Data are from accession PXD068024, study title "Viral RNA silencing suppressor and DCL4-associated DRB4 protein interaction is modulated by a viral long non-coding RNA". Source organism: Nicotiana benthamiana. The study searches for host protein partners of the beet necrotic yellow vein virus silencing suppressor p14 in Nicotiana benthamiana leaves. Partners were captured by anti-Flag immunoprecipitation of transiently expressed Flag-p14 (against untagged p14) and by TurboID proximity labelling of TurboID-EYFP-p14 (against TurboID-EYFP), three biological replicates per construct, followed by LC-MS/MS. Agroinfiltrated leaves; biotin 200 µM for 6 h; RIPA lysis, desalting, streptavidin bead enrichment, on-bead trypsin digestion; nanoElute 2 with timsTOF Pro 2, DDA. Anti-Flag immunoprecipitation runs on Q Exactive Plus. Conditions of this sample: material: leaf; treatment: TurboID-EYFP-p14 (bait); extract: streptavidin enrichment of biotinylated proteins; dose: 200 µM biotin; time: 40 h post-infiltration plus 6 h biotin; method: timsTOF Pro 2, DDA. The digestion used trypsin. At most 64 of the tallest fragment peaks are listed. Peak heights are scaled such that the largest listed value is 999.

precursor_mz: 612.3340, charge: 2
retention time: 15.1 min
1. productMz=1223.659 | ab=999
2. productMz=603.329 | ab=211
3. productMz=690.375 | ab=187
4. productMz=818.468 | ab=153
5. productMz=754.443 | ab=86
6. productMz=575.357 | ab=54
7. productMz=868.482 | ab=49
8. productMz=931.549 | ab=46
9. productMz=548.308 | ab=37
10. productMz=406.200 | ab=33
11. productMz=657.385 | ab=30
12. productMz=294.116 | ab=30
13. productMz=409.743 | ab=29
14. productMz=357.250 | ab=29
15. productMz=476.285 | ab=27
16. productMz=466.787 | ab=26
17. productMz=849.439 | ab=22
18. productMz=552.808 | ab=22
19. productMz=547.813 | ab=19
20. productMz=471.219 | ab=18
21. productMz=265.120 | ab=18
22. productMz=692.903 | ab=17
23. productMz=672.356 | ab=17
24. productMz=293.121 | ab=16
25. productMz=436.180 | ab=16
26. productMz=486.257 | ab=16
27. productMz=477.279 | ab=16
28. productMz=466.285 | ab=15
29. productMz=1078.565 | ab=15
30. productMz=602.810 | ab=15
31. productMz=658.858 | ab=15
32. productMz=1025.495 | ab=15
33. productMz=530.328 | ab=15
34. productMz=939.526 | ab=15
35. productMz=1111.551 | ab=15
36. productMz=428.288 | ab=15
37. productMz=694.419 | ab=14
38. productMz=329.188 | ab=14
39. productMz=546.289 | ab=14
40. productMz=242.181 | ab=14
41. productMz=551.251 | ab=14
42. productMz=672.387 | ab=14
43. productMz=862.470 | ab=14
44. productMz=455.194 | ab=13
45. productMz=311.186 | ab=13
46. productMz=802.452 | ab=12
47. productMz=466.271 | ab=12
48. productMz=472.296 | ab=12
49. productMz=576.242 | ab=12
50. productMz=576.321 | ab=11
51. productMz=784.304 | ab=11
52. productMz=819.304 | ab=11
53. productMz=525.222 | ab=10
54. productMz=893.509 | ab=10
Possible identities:
* EYLKDVTISR (0.99)
Molecular formula: C54H90N14O18; Calculated monoisotopic mass: 1222.6558 Da; Backbone bonds with an ion: 7 of 9; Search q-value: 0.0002; Order not shown by the fragments: I8-R10
Fragment assignments:
603.329	precursor-H2O++
690.375	y6+
818.468	y7+
575.357	y5+
931.549	y8+
406.200	b3+
409.743	y7++
476.285	y4+
849.439	b7+
547.813	y9++
265.120	a2+
672.356	y6-H2O+
466.285	y8++